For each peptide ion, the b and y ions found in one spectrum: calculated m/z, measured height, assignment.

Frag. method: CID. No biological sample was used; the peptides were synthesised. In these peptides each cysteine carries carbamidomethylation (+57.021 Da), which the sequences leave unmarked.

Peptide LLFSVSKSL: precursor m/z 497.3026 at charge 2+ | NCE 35
880.514 | 4 <y8>; 862.503 | 22 <b8>;
775.471 | 18 <b7>; 767.430 | 100 <y7>;
647.376 | 11 <b6>; 620.361 | 30 <y6>;
560.344 | 9 <b5>; 533.329 | 11 <y5>;
461.276 | 9 <b4>; 440.761 | 8 <y8^2>;
434.261 | 24 <y4>; 431.755 | 19 <b8^2>;
388.239 | 2 <b7^2>; 384.219 | 20 <y7^2>;
374.244 | 11 <b3>; 347.229 | 5 <y3>;
227.175 | 29 <b2>; 219.134 | 11 <y2>

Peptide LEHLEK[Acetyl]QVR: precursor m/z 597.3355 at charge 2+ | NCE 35
1019.552 | 5 <b8>; 951.537 | 7 <y7>;
920.484 | 3 <b7>; 814.478 | 24 <y6>;
792.425 | 4 <b6>; 701.394 | 28 <y5>;
622.320 | 5 <b5>; 572.352 | 11 <y4>;
540.793 | 4 <y8^2>; 493.277 | 7 <b4>;
476.272 | 100 <y7^2>; 407.743 | 3 <y6^2>;
402.246 | 4 <y3>; 380.193 | 13 <b3>;
274.187 | 2 <y2>; 243.134 | 1 <b2>;
175.119 | 1 <y1>

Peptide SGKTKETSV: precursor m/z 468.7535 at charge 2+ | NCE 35
819.421 | 20 <b8>; 792.446 | 7 <y7>;
732.389 | 37 <b7>; 664.351 | 100 <y6>;
631.341 | 22 <b6>; 563.304 | 28 <y5>;
502.298 | 13 <b5>; 435.209 | 7 <y4>;
425.237 | 30 <y8^2>; 410.214 | 70 <b8^2>;
396.727 | 67 <y7^2>; 374.203 | 28 <b4>;
366.698 | 22 <b7^2>; 316.174 | 4 <b6^2>;
306.166 | 11 <y3>; 273.156 | 26 <b3>;
205.118 | 28 <y2>; 145.061 | 4 <b2>

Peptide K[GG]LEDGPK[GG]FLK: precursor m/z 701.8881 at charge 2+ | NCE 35
1256.663 | 17 <b9>; 1160.631 | 8 <y9>;
1143.579 | 13 <b8>; 1047.547 | 73 <y8>;
996.511 | 22 <b7>; 918.504 | 46 <y7>;
803.477 | 100 <y6>; 754.373 | 2 <b6>;
746.456 | 14 <y5>; 657.320 | 15 <b5>;
649.403 | 4 <y4>; 628.835 | 9 <b9^2>;
600.299 | 70 <b4>; 580.819 | 2 <y9^2>;
572.293 | 6 <b8^2>; 485.272 | 30 <b3>;
407.265 | 24 <y3>; 356.229 | 29 <b2>;
329.164 | 2 <b5^2>; 260.197 | 7 <y2>

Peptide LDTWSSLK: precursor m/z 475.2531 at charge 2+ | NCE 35
836.415 | 14 <y7>; 803.393 | 2 <b7>;
721.388 | 100 <y6>; 690.309 | 1 <b6>;
620.340 | 20 <y5>; 603.277 | 1 <b5>;
516.245 | 2 <b4>; 434.261 | 17 <y4>;
361.198 | 9 <y6^2>; 347.229 | 5 <y3>;
330.166 | 9 <b3>; 260.197 | 2 <y2>;
229.118 | 32 <b2>; 217.634 | 1 <y4^2>;
147.113 | 1 <y1>

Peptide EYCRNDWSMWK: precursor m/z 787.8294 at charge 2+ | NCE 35
1428.546 | 29 <b10>; 1282.546 | 2 <y9>;
1242.467 | 73 <b9>; 1122.515 | 3 <y8>;
1111.426 | 18 <b8>; 1024.394 | 21 <b7>;
966.414 | 3 <y7>; 852.371 | 3 <y6>;
838.315 | 100 <b6>; 737.344 | 76 <y5>;
723.288 | 47 <b5>; 714.777 | 13 <b10^2>;
641.776 | 8 <y9^2>; 621.737 | 2 <b9^2>;
609.245 | 3 <b4>; 556.217 | 2 <b8^2>;
551.265 | 16 <y4>; 464.233 | 11 <y3>;
333.192 | 24 <y2>

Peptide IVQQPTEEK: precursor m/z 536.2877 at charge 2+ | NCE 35
958.484 | 4 <y8>; 925.463 | 5 <b8>;
859.416 | 73 <y7>; 796.420 | 8 <b7>;
731.357 | 41 <y6>; 667.377 | 3 <b6>;
603.298 | 87 <y5>; 566.330 | 1 <b5>;
506.246 | 3 <y4>; 479.746 | 17 <y8^2>;
469.277 | 25 <b4>; 430.211 | 100 <y7^2>;
405.198 | 5 <y3>; 341.218 | 26 <b3>;
302.153 | 7 <y5^2>; 276.155 | 9 <y2>;
213.160 | 28 <b2>

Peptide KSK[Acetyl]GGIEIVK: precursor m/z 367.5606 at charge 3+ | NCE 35
855.493 | 9 <b8>; 742.409 | 11 <b7>;
715.435 | 3 <y7>; 658.413 | 2 <y6>;
613.367 | 22 <b6>; 601.392 | 3 <y5>;
500.283 | 27 <b5>; 488.308 | 76 <y4>;
486.790 | 38 <y9^2>; 477.785 | 12 <b9^2>;
443.261 | 11 <b4>; 428.250 | 33 <b8^2>;
386.240 | 4 <b3>; 371.708 | 4 <b7^2>;
359.265 | 66 <y3>; 358.221 | 100 <y7^2>;
329.710 | 4 <y6^2>; 307.187 | 28 <b6^2>;
301.200 | 10 <y5^2>; 250.645 | 6 <b5^2>;
246.181 | 14 <y2>; 244.658 | 7 <y4^2>;
222.134 | 2 <b4^2>; 216.134 | 3 <b2>;
193.624 | 1 <b3^2>; 180.136 | 6 <y3^2>;
147.113 | 32 <y1>

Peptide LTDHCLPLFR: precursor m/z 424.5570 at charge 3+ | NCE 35
740.340 | 21 <b6>; 627.255 | 5 <b5>;
579.790 | 33 <y9^2>; 532.324 | 100 <y4>;
529.266 | 24 <y8^2>; 475.742 | 6 <b8^2>;
471.753 | 2 <y7^2>; 467.225 | 2 <b4>;
435.271 | 13 <y3>; 419.200 | 2 <b7^2>;
403.223 | 2 <y6^2>; 370.673 | 45 <b6^2>;
323.208 | 3 <y5^2>; 322.187 | 12 <y2>;
314.131 | 2 <b5^2>; 266.666 | 56 <y4^2>;
215.139 | 6 <b2>

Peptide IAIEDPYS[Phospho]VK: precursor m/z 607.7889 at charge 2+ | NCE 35
1101.486 | 12 <y9>; 1068.465 | 11 <b9>;
1030.449 | 61 <y8>; 969.396 | 12 <b8>;
917.365 | 14 <y7>; 802.398 | 16 <b7>;
788.323 | 60 <y6>; 673.296 | 29 <y5>;
639.335 | 2 <b6>; 576.243 | 100 <y4>;
551.247 | 35 <y9^2>; 542.282 | 33 <b5>;
515.728 | 83 <y8^2>; 459.186 | 19 <y7^2>;
427.255 | 27 <b4>; 413.180 | 15 <y3>;
394.665 | 10 <y6^2>; 337.151 | 6 <y5^2>;
298.213 | 24 <b3>; 246.181 | 19 <y2>;
185.128 | 20 <b2>

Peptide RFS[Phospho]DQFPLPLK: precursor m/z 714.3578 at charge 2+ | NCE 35
1281.603 | 12 <b10>; 1168.519 | 6 <b9>;
1124.539 | 9 <y9>; 1071.466 | 40 <b8>;
958.382 | 8 <b7>; 957.540 | 18 <y8>;
861.329 | 29 <b6>; 842.513 | 26 <y7>;
641.305 | 17 <b10^2>; 636.307 | 8 <y10^2>;
586.202 | 49 <b4>; 584.763 | 14 <b9^2>;
567.386 | 52 <y5>; 562.773 | 8 <y9^2>;
536.237 | 16 <b8^2>; 479.695 | 6 <b7^2>;
471.175 | 10 <b3>; 470.334 | 25 <y4>;
431.168 | 4 <b6^2>; 421.760 | 6 <y7^2>;
357.250 | 100 <y3>; 304.177 | 13 <b2>;
284.197 | 5 <y5^2>; 260.197 | 9 <y2>

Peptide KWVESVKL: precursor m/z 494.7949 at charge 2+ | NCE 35
860.488 | 100 <y7>; 857.488 | 22 <b7>;
729.393 | 93 <b6>; 674.408 | 47 <y6>;
630.325 | 5 <b5>; 575.340 | 16 <y5>;
543.293 | 12 <b4>; 446.297 | 17 <y4>;
414.250 | 11 <b3>; 359.265 | 3 <y3>;
315.182 | 8 <b2>; 260.197 | 24 <y2>

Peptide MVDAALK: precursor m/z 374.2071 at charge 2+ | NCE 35
616.366 | 47 <y6>; 601.301 | 1 <b6>;
517.298 | 100 <y5>; 402.271 | 4 <y4>;
346.143 | 3 <b3>; 331.234 | 1 <y3>;
231.116 | 31 <b2>; 147.113 | 1 <y1>